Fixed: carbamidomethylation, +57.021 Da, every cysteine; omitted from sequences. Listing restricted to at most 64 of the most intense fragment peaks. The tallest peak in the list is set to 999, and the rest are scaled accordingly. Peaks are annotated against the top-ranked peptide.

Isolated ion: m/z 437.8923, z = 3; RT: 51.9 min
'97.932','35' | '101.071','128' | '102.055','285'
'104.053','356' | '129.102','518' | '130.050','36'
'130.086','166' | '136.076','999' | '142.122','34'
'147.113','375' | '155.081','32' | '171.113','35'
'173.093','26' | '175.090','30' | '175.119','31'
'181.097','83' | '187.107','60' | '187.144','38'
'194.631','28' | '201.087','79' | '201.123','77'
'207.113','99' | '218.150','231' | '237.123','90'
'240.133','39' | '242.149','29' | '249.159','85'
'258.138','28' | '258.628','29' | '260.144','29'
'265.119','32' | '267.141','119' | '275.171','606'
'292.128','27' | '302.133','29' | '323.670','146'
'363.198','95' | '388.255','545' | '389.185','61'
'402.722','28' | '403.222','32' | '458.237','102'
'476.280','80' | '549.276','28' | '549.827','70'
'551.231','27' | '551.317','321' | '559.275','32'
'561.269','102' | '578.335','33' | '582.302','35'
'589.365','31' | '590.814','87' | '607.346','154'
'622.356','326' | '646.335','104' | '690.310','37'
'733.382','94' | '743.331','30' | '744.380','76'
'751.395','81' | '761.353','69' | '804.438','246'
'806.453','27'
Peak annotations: 147.11 is y1, 218.15 is y2, 275.17 is y3, 388.26 is y4, 194.63 is y4++, 551.32 is y5, 622.36 is y6, 751.40 is y7, 590.81 is y11++, 260.14 is b2, 389.19 is b3, 561.27 is b5, 690.31 is b6, 761.35 is b7, 129.10 is y1-H2O, 130.09 is y1-NH3, 201.12 is y2-NH3, 733.38 is y7-H2O, 582.30 is y11-NH3++, 155.08 is int. TA-H2O, 171.11 is int. LG, 173.09 is int. TA, 201.09 is int. AE, 242.15 is int. LGA, 302.13 is int. ETA, 102.06 is imm(E), 104.05 is imm(M), 136.08 is imm(Y)
Sequence: MKETAEAYLGAK (99%)
Mass error: +0.8 ppm
Matched intensity: 71%
Bond coverage: 10 of 11
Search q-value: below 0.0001
Species: Nematostella vectensis
Neutral mass: 1310.655 Da

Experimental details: Sampled organism(s): Nematostella vectensis. Cleavage enzyme: trypsin. Fragment spectra were generated by HCD and measured on Q Exactive.